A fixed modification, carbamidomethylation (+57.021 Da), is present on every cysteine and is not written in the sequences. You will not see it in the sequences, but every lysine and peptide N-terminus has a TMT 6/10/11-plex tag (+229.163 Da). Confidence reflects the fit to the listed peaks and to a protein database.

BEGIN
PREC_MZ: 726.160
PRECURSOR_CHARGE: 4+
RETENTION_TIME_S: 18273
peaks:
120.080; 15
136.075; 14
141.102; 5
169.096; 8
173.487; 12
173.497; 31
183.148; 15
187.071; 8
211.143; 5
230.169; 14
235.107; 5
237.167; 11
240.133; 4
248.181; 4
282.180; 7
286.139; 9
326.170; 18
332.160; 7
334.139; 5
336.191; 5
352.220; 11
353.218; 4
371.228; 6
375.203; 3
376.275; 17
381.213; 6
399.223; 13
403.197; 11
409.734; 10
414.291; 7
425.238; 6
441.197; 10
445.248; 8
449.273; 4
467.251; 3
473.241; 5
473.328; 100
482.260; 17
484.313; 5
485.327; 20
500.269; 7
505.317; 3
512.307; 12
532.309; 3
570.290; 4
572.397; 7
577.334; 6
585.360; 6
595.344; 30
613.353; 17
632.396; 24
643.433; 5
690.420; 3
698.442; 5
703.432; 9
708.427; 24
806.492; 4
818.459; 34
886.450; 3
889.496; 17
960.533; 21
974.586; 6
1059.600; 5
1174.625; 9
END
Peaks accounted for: [(120.080, "F immonium"), (136.075, "Y immonium"), (141.102, "int. AP-CO"), (169.096, "int. AP"), (183.148, "int. PI-CO"), (187.071, "int. AD"), (211.143, "int. PI"), (230.169, "cleaved tag"), (235.107, "int. AY"), (237.167, "y2^2"), (240.133, "int. APA"), (282.180, "int. PIA"), (286.139, "int. AVD"), (326.170, "int. DPI"), (332.160, "int. PAY"), (334.139, "int. FAD"), (353.218, "int. IAPA"), (376.275, "y1"), (403.197, "int. APAY"), (414.291, "b2"), (425.238, "int. VDPI"), (441.197, "int. DPID"), (473.241, "int. PIDF"), (473.328, "y2"), (485.327, "b3"), (570.290, "int. PIDFP"), (572.397, "y3"), (632.396, "b4"), (643.433, "y4"), (703.432, "b5"), (806.492, "y5"), (818.459, "b6"), (889.496, "b7"), (960.533, "b8"), (974.586, "y7"), (1059.600, "b9"), (1174.625, "b10")]
Shortlist:
  IAAFADAAVDPIDFPIAPAYAVPK 99%
Formula: C133[13C]8H215N27[15N]2O36 | Monoisotopic mass: 2900.6094 Da | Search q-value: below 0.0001 | Protein: Acetyl-CoA acetyltransferase, mitochondrial (ACAT1, A0A4X1UYA3) | Protein positions: 359-382 | Organism: Sus scrofa | Order not fixed by the main ion series: I1-A2, P11-A17, P18-A19

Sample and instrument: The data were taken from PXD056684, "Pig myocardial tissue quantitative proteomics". Biological source: Sus scrofa domesticus. The study asks how low cumulative doses of doxorubicin affect the myocardium of pigs with pre-existing left ventricular pressure overload from aortic banding. Sixteen pigs were split into control, doxorubicin, banding and banding plus doxorubicin groups, and the heart tissue was analysed by TMT10plex quantitative proteomics, with groups mixed within each multiplex run. The sample: strain: Large White; material: myocardial tissue. The proteins underwent trypsin digestion. Acquisition details: instrument Orbitrap Fusion, fragmentation HCD.